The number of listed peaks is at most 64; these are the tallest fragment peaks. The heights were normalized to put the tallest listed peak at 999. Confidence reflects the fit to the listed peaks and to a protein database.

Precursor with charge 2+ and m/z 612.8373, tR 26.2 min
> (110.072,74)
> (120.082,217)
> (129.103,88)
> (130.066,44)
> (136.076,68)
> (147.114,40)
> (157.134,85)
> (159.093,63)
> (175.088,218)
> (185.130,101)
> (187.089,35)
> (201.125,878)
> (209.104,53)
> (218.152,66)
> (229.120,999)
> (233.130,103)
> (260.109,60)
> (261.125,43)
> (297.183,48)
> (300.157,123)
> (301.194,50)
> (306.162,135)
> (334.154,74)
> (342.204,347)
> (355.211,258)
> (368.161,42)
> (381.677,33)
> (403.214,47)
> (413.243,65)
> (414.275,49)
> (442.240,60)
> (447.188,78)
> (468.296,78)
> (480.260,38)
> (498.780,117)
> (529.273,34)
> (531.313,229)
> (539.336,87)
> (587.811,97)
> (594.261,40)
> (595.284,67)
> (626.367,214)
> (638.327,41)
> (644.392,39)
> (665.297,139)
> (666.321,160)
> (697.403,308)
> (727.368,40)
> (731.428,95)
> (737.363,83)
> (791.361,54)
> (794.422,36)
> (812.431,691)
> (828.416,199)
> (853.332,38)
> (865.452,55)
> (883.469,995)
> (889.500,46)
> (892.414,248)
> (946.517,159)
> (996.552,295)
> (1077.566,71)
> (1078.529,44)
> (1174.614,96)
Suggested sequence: DLLADASALHAK (confidence 0.99)
PTMs: none
Formula: C53H89N15O18
Backbone bonds with an ion: 10 of 11
From protein: Chaperone protein HtpG (htpG, A0A4P6HHB8)
Neutral mass: 1223.660 Da
Order not shown by the fragments: D1-L2
Ions assigned:
- 147.114: y1
- 218.152: y2
- 355.211: y3
- 468.296: y4
- 539.336: y5
- 626.367: y6
- 697.403: y7
- 812.431: y8
- 883.469: y9
- 442.240: y9++
- 996.552: y10
- 498.780: y10++
- 229.120: b2
- 342.204: b3
- 413.243: b4
- 129.103: y1-H2O
- 794.422: y8-H2O
- 865.452: y9-H2O
- 201.125: a2
- 157.134: internal-LA-CO
- 185.130: internal-LA
- 209.104: internal-HA
- 300.157: internal-LAD
- 110.072: imm(H)

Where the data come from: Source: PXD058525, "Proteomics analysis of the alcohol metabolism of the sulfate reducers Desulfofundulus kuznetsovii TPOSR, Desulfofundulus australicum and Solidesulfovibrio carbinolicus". Digestion protease: trypsin. Acquisition: HCD on Orbitrap Exploris 480.